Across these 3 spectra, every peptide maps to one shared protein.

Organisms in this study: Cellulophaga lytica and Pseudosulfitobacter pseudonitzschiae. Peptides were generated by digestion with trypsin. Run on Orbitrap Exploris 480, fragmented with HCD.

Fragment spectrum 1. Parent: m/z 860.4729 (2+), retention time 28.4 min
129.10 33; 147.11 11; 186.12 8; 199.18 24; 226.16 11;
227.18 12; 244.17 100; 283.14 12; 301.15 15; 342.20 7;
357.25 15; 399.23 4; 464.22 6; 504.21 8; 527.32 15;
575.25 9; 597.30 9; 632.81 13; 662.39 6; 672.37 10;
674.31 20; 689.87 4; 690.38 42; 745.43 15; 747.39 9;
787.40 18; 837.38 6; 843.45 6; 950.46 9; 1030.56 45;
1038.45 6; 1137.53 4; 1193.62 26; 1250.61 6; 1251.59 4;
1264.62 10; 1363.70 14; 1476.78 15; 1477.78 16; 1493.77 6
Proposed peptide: LIDGKYPNYEAVIPK - almost certain, 99%
Peaks accounted for: 147.11 -> y_1+; 244.17 -> y_2+; 357.25 -> y_3+; 1030.56 -> y_9+; 1193.62 -> y_10+; 689.87 -> y_12++; 1493.77 -> y_13+; 747.39 -> y_13++; 227.18 -> b_2+; 342.20 -> b_3+; 399.23 -> b_4+; 527.32 -> b_5+; 690.38 -> b_6+; 597.30 -> b_10++; 1264.62 -> b_11+; 632.81 -> b_11++; 1363.70 -> b_12+; 1476.78 -> b_13+; 129.10 -> y_1-H2O+; 226.16 -> y_2-H2O+; 672.37 -> b_6-H2O+; 199.18 -> a_2+; 662.39 -> a_6+; 186.12 -> internal GK; 301.15 -> internal DGK; 464.22 -> internal DGKY; 504.21 -> internal PNYE; 575.25 -> internal PNYEA; 674.31 -> internal PNYEAV; 1477.78 -> b_13+ 13C

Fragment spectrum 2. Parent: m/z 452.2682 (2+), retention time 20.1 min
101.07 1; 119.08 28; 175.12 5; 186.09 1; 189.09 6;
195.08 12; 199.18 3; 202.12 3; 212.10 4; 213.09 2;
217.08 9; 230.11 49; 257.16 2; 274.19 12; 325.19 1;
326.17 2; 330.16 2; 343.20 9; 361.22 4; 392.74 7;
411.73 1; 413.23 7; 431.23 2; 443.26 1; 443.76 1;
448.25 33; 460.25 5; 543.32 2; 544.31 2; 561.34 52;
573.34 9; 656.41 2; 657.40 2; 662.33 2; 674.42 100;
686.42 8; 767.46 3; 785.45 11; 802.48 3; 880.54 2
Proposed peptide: TQLLSSVR - almost certain, 99%
Peaks accounted for: 175.12 -> y_1+; 274.19 -> y_2+; 361.22 -> y_3+; 448.25 -> y_4+; 561.34 -> y_5+; 674.42 -> y_6+; 802.48 -> y_7+; 230.11 -> b_2+; 343.20 -> b_3+; 257.16 -> y_2-NH3+; 431.23 -> y_4-NH3+; 544.31 -> y_5-NH3+; 656.41 -> y_6-H2O+; 657.40 -> y_6-NH3+; 785.45 -> y_7-NH3+; 392.74 -> y_7-H2O++; 212.10 -> b_2-H2O+; 213.09 -> b_2-NH3+; 325.19 -> b_3-H2O+; 326.17 -> b_3-NH3+; 202.12 -> a_2+; 443.26 -> precursor-H2O++; 443.76 -> precursor-NH3++; 101.07 -> Imm-Q

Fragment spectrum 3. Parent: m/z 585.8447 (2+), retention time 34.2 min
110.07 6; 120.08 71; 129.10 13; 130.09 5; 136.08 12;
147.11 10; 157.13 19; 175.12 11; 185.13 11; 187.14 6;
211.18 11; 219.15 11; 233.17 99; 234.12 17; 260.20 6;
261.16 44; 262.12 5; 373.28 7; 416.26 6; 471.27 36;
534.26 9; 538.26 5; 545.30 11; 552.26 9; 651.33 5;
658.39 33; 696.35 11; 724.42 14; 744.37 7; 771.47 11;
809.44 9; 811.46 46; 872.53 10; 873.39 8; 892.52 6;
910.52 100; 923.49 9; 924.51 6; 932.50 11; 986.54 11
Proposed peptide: FIVSSTYLLK - almost certain, 99%
Peaks accounted for: 147.11 -> y_1+; 260.20 -> y_2+; 373.28 -> y_3+; 724.42 -> y_6+; 811.46 -> y_7+; 910.52 -> y_8+; 261.16 -> b_2+; 129.10 -> y_1-H2O+; 130.09 -> y_1-NH3+; 892.52 -> y_8-H2O+; 233.17 -> a_2+; 120.08 -> Imm-F; 136.08 -> Imm-Y
Apparently also in the isolation window: ALNTILEAGLR (2+), giving 175.12 -> y_1+; 185.13 -> b_2+; 416.26 -> y_4+; 545.30 -> y_5+; 658.39 -> y_6+; 771.47 -> y_7+; 872.53 -> y_8+

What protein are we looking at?
Beta sliding clamp (Celly_3202, F0REK4, Cellulophaga lytica).

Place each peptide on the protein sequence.
FIVSSTYLLK (3-12), LIDGKYPNYEAVIPK (235-249), TQLLSSVR (260-267).

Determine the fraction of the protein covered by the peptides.
Coverage 9% (33/373 residues).